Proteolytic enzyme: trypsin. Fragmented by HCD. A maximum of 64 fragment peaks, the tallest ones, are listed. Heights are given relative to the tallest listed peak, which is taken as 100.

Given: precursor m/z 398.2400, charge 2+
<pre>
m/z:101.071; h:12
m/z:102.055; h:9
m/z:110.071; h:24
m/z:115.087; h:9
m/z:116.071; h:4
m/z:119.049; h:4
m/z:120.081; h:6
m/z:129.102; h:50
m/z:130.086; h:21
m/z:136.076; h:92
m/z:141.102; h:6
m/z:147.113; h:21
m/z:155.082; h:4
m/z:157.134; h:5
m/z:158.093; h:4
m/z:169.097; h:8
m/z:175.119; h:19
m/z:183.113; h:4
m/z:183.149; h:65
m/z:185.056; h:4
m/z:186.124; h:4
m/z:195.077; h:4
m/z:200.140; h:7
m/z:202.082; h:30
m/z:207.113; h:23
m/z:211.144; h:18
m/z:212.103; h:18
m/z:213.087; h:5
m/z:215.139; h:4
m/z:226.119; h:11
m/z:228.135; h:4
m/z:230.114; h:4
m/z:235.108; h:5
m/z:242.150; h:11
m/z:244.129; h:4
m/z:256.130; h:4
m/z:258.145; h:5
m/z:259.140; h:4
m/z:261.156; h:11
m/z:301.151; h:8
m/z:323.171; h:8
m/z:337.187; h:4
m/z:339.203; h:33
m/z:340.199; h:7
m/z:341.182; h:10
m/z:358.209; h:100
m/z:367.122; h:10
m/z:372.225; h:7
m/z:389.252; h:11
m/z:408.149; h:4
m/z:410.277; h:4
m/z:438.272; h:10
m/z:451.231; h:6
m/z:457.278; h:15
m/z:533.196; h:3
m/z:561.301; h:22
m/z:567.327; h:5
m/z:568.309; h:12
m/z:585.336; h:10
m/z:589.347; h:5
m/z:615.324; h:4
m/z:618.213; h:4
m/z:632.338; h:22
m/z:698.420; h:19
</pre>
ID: PLQVPNK
Confidence: 0.99
Elemental formula: C36H62N10O10
Monoisotopic mass: 794.4650 Da
Precursor error: +0.5 ppm
Share of listed intensity explained: 55%
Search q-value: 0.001
Residues whose order the peaks leave open: none
Matched peaks:
<pre>
m/z:101.071; h:12; label:imm Q
m/z:102.055; h:9; label:?
m/z:110.071; h:24; label:?
m/z:115.087; h:9; label:?
m/z:116.071; h:4; label:?
m/z:119.049; h:4; label:?
m/z:120.081; h:6; label:?
m/z:129.102; h:50; label:y1-H2O
m/z:130.086; h:21; label:y1-NH3
m/z:136.076; h:92; label:?
m/z:141.102; h:6; label:?
m/z:147.113; h:21; label:y1
m/z:155.082; h:4; label:?
m/z:157.134; h:5; label:?
m/z:158.093; h:4; label:?
m/z:169.097; h:8; label:?
m/z:175.119; h:19; label:?
m/z:183.113; h:4; label:?
m/z:183.149; h:65; label:a2
m/z:185.056; h:4; label:?
m/z:186.124; h:4; label:?
m/z:195.077; h:4; label:?
m/z:200.140; h:7; label:int(QV-CO)
m/z:202.082; h:30; label:?
m/z:207.113; h:23; label:?
m/z:211.144; h:18; label:b2
m/z:212.103; h:18; label:int(PN)
m/z:213.087; h:5; label:?
m/z:215.139; h:4; label:?
m/z:226.119; h:11; label:?
m/z:228.135; h:4; label:int(QV)
m/z:230.114; h:4; label:?
m/z:235.108; h:5; label:?
m/z:242.150; h:11; label:int(LQ)
m/z:244.129; h:4; label:y2-NH3
m/z:256.130; h:4; label:?
m/z:258.145; h:5; label:?
m/z:259.140; h:4; label:?
m/z:261.156; h:11; label:y2
m/z:301.151; h:8; label:?
m/z:323.171; h:8; label:?
m/z:337.187; h:4; label:?
m/z:339.203; h:33; label:b3
m/z:340.199; h:7; label:y3-H2O
m/z:341.182; h:10; label:y3-NH3
m/z:358.209; h:100; label:y3
m/z:367.122; h:10; label:?
m/z:372.225; h:7; label:?
m/z:389.252; h:11; label:?
m/z:408.149; h:4; label:?
m/z:410.277; h:4; label:a4
m/z:438.272; h:10; label:b4
m/z:451.231; h:6; label:?
m/z:457.278; h:15; label:y4
m/z:533.196; h:3; label:?
m/z:561.301; h:22; label:?
m/z:567.327; h:5; label:?
m/z:568.309; h:12; label:y5-NH3
m/z:585.336; h:10; label:y5
m/z:589.347; h:5; label:?
m/z:615.324; h:4; label:?
m/z:618.213; h:4; label:?
m/z:632.338; h:22; label:b6-NH3
m/z:698.420; h:19; label:y6
</pre>